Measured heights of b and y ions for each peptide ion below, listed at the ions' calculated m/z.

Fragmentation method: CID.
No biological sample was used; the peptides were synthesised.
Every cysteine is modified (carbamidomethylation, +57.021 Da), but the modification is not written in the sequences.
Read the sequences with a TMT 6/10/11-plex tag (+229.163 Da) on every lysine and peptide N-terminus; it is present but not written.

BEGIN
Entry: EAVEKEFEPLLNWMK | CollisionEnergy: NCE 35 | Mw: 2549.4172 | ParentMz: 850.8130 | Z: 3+
Mass,Abundance [%],assignment
359.213,4,b(1)
376.276,11,y(1)
430.250,4,b(2)
507.316,15,y(2)
508.313,8,b(5)^2
529.318,4,b(3)
565.833,2,y(7)^2
572.834,17,b(6)^2
646.369,19,b(7)^2
658.361,8,b(4)
693.396,16,y(3)
710.890,100,b(8)^2
759.416,17,b(9)^2
807.438,29,y(4)
815.958,33,b(10)^2
872.500,12,b(11)^2
920.523,15,y(5)
929.522,30,b(12)^2
947.039,11,y(11)^2
1011.560,5,y(12)^2
1015.619,2,b(5)
1022.561,12,b(13)^2
1033.607,3,y(6)
1061.095,5,y(13)^2
1088.082,7,b(14)^2
1096.613,12,y(14)^2
1130.659,40,y(7)
1144.661,2,b(6)
1259.702,5,y(8)
1291.730,3,b(7)
1406.770,4,y(9)
1420.772,12,b(8)
1535.813,1,y(10)
END

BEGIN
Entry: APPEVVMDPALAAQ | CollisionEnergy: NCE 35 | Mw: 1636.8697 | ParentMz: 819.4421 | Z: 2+
Mass,Abundance [%],assignment
289.151,10,y(3)
301.207,10,b(1)
402.235,5,y(4)
570.325,40,y(6)
624.355,5,b(4)
685.352,30,y(7)
723.424,30,b(5)
915.460,15,y(9)
953.533,55,b(7)
1068.560,100,b(8)
1236.650,20,b(10)
1337.677,20,y(13)
1349.734,35,b(11)
1420.771,35,b(12)
1491.808,15,b(13)
END

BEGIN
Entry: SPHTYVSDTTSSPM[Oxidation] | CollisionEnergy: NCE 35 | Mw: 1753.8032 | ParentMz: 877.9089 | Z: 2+
Mass,Abundance [%],assignment
263.106,22,y(2)
317.202,2,b(1)
350.138,9,y(3)
414.255,1,b(2)
437.170,1,y(4)
501.266,2,b(7)^2
538.218,2,y(5)
551.314,5,b(3)
558.780,5,b(8)^2
609.304,9,b(9)^2
639.265,7,y(6)
652.362,6,b(4)
659.827,9,b(10)^2
671.285,1,y(12)^2
703.344,3,b(11)^2
719.811,6,y(13)^2
746.859,13,b(12)^2
754.292,3,y(7)
795.386,23,b(13)^2
815.425,100,b(5)
841.324,14,y(8)
914.493,25,b(6)
940.393,3,y(9)
1001.525,7,b(7)
1103.456,2,y(10)
1116.552,20,b(8)
1217.600,7,b(9)
1318.648,15,b(10)
1405.680,10,b(11)
1438.615,4,y(13)
1492.712,52,b(12)
END

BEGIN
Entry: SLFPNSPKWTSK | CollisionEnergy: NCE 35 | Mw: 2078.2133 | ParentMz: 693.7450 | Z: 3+
Mass,Abundance [%],assignment
317.202,14,b(1)
376.276,8,y(1)
430.286,34,b(2)
463.308,13,y(2)
554.350,3,y(5)^2
564.355,22,y(3)
577.355,61,b(3)
602.876,75,y(6)^2
646.392,20,y(7)^2
665.400,47,b(8)^2
674.407,8,b(4)
703.414,5,y(8)^2
750.435,23,y(4)
751.940,100,y(9)^2
758.440,18,b(9)^2
788.450,11,b(5)
808.964,13,b(10)^2
825.474,64,y(10)^2
852.480,8,b(11)^2
875.482,20,b(6)
882.016,30,y(11)^2
1107.693,3,y(5)
1204.745,5,y(6)
1291.777,1,y(7)
1329.793,2,b(8)
1502.873,3,y(9)
END

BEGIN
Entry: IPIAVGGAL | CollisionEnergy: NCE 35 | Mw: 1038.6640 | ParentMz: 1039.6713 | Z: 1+
Mass,Abundance [%],assignment
343.254,26,b(1)
416.250,5,y(5)
440.307,3,b(2)
487.287,5,y(6)
553.391,19,b(3)
600.372,3,y(7)
624.428,47,b(4)
697.424,87,y(8)
723.497,63,b(5)
780.518,19,b(6)
837.540,23,b(7)
908.577,100,b(8)
END

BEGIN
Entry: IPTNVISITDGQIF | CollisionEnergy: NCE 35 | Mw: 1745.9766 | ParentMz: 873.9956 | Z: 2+
Mass,Abundance [%],assignment
343.254,38,b(1)
579.277,5,y(5)
655.398,5,b(4)
680.325,43,y(6)
754.466,43,b(5)
793.409,14,y(7)
954.582,14,b(7)
993.525,5,y(9)
1067.666,100,b(8)
1168.714,19,b(9)
1283.741,5,b(10)
1404.737,38,y(13)
1468.821,10,b(12)
END